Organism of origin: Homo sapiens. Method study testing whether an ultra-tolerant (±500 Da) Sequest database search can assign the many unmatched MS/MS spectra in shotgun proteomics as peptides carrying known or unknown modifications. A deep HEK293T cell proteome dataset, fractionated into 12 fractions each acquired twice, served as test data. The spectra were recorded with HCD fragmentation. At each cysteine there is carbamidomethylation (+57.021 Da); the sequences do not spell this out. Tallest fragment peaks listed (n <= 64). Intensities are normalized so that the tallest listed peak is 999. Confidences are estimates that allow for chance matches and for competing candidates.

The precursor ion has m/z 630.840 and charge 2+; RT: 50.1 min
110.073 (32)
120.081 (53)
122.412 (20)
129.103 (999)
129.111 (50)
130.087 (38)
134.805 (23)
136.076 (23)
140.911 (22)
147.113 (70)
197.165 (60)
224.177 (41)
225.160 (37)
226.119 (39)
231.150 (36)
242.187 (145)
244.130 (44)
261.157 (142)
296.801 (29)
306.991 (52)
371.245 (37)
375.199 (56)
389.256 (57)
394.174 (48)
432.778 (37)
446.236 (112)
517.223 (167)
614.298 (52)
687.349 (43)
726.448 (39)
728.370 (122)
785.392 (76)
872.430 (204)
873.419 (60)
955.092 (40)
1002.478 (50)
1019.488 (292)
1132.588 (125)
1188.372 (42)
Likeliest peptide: KLFSGPNAANNK, very high
Mods: none
Calculated monoisotopic mass: 1259.6622 Da
Matched intensity: 73%
Source protein: Spermatid perinuclear RNA-binding protein (STRBP, Q96SI9)
Protein positions: 573-584
Protein's organism: Homo sapiens
Residues the ladder does not order: P6-A8
Peak identities:
| m/z | ion |
|---|---|
| 120.081 | immonium F |
| 129.103 | y1-H2O |
| 130.087 | y1-NH3 |
| 147.113 | y1 |
| 224.177 | b2-H2O |
| 225.160 | b2-NH3 |
| 242.187 | b2 |
| 244.130 | y2-NH3 |
| 261.157 | y2 |
| 371.245 | b3-H2O |
| 375.199 | y3 |
| 389.256 | b3 |
| 446.236 | y4 |
| 728.370 | y7 |
| 785.392 | y8 |
| 872.430 | y9 |
| 1019.488 | y10 |
| 1132.588 | y11 |